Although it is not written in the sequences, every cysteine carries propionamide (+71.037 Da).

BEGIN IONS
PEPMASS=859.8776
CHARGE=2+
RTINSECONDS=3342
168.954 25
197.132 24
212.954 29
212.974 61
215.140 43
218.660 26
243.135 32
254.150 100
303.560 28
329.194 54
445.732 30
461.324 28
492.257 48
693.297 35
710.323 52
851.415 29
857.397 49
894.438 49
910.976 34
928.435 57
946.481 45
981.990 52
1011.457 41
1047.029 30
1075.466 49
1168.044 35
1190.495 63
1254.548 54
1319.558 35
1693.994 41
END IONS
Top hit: ASLEQDM(ox)AFW(diox)YGPR
Confidence: 90%
Chemical formula: C76H107N19O25S
Matched intensity: 44%
Bonds covered: 7 of 13
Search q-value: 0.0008
Protein's organism: Bos taurus
Neutral mass: 1717.741 Da
Residues the ladder does not order: A1-Q5, G12-R14
Peak labels: b3-H2O = 254.150 | y3 = 329.194 | y4 = 492.257 | y5-NH3 = 693.297 | y5 = 710.323 | y6 = 857.397 | y7 = 928.435 | y8 = 1075.466 | y9 = 1190.495 | y10-CH4SO = 1254.548

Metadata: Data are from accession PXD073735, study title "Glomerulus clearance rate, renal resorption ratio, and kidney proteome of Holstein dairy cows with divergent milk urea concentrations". Organism(s): Bos taurus. Recorded for this sample: strain: German Holstein; material: kidney cortex and medulla; medium: total mixed ration, 15% crude protein. Cleavage enzyme: trypsin. Spectra were acquired on Q Exactive HF.